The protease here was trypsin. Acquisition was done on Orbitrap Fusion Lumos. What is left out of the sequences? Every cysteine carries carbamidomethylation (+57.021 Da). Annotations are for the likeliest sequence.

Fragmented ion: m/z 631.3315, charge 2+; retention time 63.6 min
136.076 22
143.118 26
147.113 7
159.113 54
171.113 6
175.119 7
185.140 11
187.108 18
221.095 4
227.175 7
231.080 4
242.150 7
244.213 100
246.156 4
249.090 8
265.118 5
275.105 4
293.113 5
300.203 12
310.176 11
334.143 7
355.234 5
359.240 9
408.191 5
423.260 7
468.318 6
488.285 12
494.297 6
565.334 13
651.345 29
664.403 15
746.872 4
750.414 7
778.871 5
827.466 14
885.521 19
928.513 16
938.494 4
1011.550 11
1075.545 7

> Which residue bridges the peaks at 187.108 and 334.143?
That is a gap of 147.035, so it matches methionine (M) with oxidation (residue mass 147.035).

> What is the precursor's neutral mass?
That works out to 1260.648 Da: (m/z − 1.00728) × 2.

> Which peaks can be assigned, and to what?
147.113 -> y1 +K, 310.176 -> y2 +Y, 423.260 -> y3 +L, 494.297 -> y4 +A, 565.334 -> y5 +A, 664.403 -> y6 +V, 827.466 -> y7 +Y, 928.513 -> y8 +T, 1075.545 -> y9 +M(ox), 187.108 -> b2 +SV, 334.143 -> b3 +M(ox), 1011.550 -> y9-CH4SO, 159.113 -> a2, 242.150 -> internal-VAA, 355.234 -> internal-VAAL, 136.076 -> Y immonium

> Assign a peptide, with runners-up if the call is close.
  SVM(ox)TYVAALYK	0.99

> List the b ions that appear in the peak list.
b2 and b3.

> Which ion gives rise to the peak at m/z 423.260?
m/z 423.260: y3, the last 3 residues (LYK), charge 1+.